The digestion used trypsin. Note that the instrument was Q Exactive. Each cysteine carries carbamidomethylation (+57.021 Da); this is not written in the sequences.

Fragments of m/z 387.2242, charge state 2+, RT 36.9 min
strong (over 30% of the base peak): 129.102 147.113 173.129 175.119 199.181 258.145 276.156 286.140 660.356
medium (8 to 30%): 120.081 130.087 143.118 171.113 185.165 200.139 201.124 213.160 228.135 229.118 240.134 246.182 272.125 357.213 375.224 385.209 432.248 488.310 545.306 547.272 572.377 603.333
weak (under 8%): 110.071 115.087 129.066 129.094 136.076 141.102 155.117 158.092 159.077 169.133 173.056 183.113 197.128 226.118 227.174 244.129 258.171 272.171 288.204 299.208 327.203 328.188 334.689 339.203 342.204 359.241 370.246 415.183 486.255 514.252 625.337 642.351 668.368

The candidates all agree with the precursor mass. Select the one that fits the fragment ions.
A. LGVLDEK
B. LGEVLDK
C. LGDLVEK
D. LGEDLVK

The answer is C, LGDLVEK.

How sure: almost certain
Fragment matches: 129.102 = y1-H2O, 130.087 = y1-NH3, 143.118 = a2, 147.113 = y1, 171.113 = b2, 173.056 = int. GD, 185.165 = int. LV-CO, 201.124 = int. DL-CO, 213.160 = int. LV, 229.118 = int. DL, 258.145 = a3, 276.156 = y2, 286.140 = b3, 328.188 = int. DLV, 342.204 = int. LVE, 357.213 = y3-H2O, 375.224 = y3, 385.209 = int. GDLV, 488.310 = y4, 603.333 = y5, 642.351 = y6-H2O, 660.356 = y6